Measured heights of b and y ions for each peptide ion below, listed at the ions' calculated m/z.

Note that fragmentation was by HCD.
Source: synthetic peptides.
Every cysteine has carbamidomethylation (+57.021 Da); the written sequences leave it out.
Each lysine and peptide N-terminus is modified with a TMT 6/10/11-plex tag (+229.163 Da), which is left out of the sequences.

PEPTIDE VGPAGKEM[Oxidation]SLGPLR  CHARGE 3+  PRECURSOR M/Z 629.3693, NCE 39
[175.119, 100] y1
[288.203, 2] y2
[329.239, 75] b1
[385.256, 10] y3
[386.260, 40] b2
[442.277, 15] y4
[483.313, 1] b3
[484.818, 17] b6++
[549.340, 28] b7++
[554.350, 8] b4
[555.361, 21] y5
[611.371, 6] b5
[622.857, 4] b8++
[642.393, 13] y6
[666.373, 6] b9++
[666.879, 5] y10++
[722.915, 4] b10++
[750.924, 2] y12++
[751.426, 11] b11++
[779.435, 6] y13++
[789.429, 2] y7
[856.495, 4] b13++

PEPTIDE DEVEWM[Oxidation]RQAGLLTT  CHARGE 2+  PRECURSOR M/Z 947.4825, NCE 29
[120.066, 3] y1
[221.113, 15] y2
[334.197, 3] y3
[345.197, 58] b1
[474.240, 52] b2
[504.303, 2] y5
[573.308, 34] b3
[596.287, 12] b7++
[660.316, 11] b8++
[695.835, 14] b9++
[702.351, 61] b4
[724.346, 15] b10++
[780.888, 61] b11++
[837.430, 100] b12++
[859.500, 13] y8
[887.953, 81] b13++
[1006.535, 5] y9
[1035.465, 6] b6
[1191.567, 2] b7
[1192.614, 13] y10
[1321.657, 7] y11
[1390.662, 3] b9
[1420.725, 4] y12
[1549.768, 6] y13
[1560.768, 3] b11
[1673.852, 11] b12

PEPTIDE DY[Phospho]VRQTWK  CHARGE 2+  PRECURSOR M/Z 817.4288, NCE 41
[345.197, 79] b1
[376.276, 100] y1
[422.202, 6] b4++
[474.285, 9] y5++
[523.819, 5] y6++
[536.755, 4] b6++
[562.355, 54] y2
[588.227, 41] b2
[629.795, 5] b7++
[645.334, 37] y7++
[663.403, 44] y3
[687.295, 28] b3
[791.461, 31] y4
[843.396, 20] b4
[947.562, 10] y5
[971.455, 5] b5
[1289.661, 5] y7

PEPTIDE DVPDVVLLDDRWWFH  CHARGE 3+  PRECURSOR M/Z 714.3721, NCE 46
[156.077, 68] y1
[303.145, 10] y2
[345.197, 59] b1
[444.266, 46] b2
[489.224, 2] y3
[541.318, 2] b3
[656.345, 100] b4
[733.906, 2] b11++
[755.414, 24] b5
[831.405, 3] y5
[854.482, 9] b6
[946.432, 4] y6
[967.566, 2] b7
[1061.459, 2] y7
[1174.543, 2] y8
[1287.627, 1] y9

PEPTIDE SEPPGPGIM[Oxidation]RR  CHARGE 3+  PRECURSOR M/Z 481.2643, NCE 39
[166.114, 2] y2++
[175.119, 19] y1
[317.202, 9] b1
[331.220, 2] y2
[373.211, 3] y6++
[446.245, 100] b2
[450.248, 2] y8++
[498.774, 15] y9++
[543.298, 21] b3
[634.337, 1] b10++
[640.350, 1] b4
[697.372, 20] b5
[851.446, 3] b7

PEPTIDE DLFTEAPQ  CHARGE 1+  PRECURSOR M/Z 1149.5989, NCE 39
[147.076, 5] y1
[244.129, 15] y2
[345.197, 100] b1
[458.281, 52] b2
[605.350, 44] b3
[706.397, 25] b4
[835.440, 28] b5
[906.477, 4] b6